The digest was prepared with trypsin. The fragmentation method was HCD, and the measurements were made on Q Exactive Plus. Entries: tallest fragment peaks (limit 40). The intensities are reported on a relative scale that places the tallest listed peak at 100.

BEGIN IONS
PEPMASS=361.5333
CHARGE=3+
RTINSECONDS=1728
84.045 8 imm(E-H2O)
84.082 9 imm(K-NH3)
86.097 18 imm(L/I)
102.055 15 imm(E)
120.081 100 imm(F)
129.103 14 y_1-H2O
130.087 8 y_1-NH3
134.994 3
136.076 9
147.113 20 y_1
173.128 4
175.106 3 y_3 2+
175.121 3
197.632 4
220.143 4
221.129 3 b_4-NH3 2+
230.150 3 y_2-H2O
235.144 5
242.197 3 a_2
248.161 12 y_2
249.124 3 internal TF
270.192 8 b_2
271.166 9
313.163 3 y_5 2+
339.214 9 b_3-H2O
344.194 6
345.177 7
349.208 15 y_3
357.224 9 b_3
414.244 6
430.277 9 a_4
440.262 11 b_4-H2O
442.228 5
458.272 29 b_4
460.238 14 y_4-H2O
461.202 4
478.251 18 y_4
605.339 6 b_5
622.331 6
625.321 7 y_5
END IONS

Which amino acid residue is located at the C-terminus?
K = lysine.

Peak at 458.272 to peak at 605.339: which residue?
Taking the difference yields 147.067, in agreement with phenylalanine (F), residue mass 147.068.

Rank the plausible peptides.
RLSTFETTK - 99%